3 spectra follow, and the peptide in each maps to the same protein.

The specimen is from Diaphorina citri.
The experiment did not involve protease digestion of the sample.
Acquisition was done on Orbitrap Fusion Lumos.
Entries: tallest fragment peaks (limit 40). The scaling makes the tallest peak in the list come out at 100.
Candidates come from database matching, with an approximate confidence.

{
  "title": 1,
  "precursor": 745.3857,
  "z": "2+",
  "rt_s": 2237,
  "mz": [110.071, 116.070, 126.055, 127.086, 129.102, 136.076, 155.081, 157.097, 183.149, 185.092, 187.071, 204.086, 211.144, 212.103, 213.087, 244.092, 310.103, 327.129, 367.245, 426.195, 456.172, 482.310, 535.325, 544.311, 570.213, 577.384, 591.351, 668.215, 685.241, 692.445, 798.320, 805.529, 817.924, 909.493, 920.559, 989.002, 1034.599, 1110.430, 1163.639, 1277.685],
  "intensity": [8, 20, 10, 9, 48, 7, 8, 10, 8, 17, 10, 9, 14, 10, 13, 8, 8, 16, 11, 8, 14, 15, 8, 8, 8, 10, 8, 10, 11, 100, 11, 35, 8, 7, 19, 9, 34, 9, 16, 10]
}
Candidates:
  DPNENDLPIRPIP 99%
Fragment assignments:
116.07 y1
185.09 a2
211.14 y2-18
212.10 internal-PN
213.09 b2
244.09 internal-NE
310.10 b3-17
327.13 b3
367.25 internal-PIR
456.17 b4
482.31 y4
570.21 b5
577.38 internal-PIRPI
668.22 b6-17
685.24 b6
692.45 y6
798.32 b7
805.53 y7
920.56 y8
1034.60 y9
1163.64 y10
1277.69 y11

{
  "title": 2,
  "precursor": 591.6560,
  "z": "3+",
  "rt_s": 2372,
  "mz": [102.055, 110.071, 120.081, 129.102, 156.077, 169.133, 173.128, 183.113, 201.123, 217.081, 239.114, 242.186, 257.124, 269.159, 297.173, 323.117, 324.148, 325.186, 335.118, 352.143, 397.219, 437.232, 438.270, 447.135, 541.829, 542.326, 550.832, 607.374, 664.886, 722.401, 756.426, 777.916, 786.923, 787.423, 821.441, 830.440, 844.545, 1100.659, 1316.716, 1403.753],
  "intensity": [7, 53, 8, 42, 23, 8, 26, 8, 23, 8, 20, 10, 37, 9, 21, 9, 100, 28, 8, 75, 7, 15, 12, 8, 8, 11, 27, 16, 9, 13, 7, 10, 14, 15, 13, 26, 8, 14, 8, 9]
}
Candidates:
  LSEDDLPIRPIGPIHT 99%
Fragment assignments:
102.06 y1-18
110.07 immonium H
173.13 a2
183.11 b2-18
201.12 b2
217.08 internal-SE
239.11 y2-18
257.12 y2
447.14 internal-SEDD
541.83 y10-18^2
542.33 y10-18^2 iso1
550.83 y10^2
607.37 y11^2
664.89 y12^2
722.40 y13^2
777.92 y14-18^2
786.92 y14^2
787.42 y14^2 iso1
821.44 y15-18^2
830.44 y15^2
1100.66 y10
1403.75 b13

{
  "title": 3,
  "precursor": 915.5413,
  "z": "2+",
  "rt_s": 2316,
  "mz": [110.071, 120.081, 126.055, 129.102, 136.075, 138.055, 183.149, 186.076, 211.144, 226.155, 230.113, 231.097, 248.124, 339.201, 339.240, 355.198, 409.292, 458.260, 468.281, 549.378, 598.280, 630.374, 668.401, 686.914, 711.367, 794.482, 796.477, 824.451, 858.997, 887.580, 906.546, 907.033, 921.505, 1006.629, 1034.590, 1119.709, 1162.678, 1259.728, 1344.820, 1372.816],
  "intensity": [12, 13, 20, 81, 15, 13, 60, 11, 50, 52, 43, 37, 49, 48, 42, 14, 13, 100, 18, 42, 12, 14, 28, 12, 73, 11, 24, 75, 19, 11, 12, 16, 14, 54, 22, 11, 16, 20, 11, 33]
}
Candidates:
  IPKENELPIKPIPIQT 99%
Fragment assignments:
183.15 a2
211.14 b2
226.16 internal-PK
230.11 y2-18
231.10 y2-17
248.12 y2
339.20 internal-PIQ
339.24 b3
355.20 internal-PKE
458.26 y4
468.28 b4
549.38 internal-PIKPI
598.28 internal-PKENE
630.37 b11^2
668.40 y6
686.91 b12^2
711.37 b6
824.45 b7
859.00 y15^2
906.55 p-18^2
907.03 p-17^2
921.51 b8
1006.63 y9
1034.59 b9
1119.71 y10
1162.68 b10
1259.73 b11
1344.82 a12
1372.82 b12

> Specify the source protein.
Uncharacterized protein LOC103510411 isoform X1 (LOC103510411, A0A1S4ED84).

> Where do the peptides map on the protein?
LSEDDLPIRPIGPIHT (128-143), IPKENELPIKPIPIQT (145-160), DPNENDLPIRPIP (162-174).

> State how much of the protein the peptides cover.
Residue count: 45 covered of 271 total (17%).